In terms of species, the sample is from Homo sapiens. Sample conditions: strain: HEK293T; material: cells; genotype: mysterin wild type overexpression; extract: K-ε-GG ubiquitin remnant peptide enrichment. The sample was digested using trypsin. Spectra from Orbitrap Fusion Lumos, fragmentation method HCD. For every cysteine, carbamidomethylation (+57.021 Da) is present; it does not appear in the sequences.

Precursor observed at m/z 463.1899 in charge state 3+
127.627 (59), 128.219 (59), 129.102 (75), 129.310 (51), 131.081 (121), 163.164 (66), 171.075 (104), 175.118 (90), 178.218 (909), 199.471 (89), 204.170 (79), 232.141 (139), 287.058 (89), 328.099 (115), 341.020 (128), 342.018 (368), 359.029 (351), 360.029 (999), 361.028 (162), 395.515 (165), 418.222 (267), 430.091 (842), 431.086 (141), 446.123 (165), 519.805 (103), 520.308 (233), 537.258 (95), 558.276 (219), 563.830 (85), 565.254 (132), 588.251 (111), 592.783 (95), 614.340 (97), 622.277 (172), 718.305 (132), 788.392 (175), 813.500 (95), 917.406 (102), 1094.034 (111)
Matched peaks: 175.118: y1; 232.141: y2; 418.222: y3; 558.276: y5-64; 565.254: y4; 588.251: b4-18; 622.277: y5; 718.305: y6-64
Match: ESM[Oxidation]K[GG]CGM[Oxidation]WGR (90%)
Formula: C54H86N18O19S3 | Monoisotopic mass: 1386.5479 Da | Share of listed intensity explained: 17% | Cleavages seen: 5 of 9 | Protein match: RNA-binding protein RO60 (RO60, P10155) | Order not fixed by the main ion series: E1-C5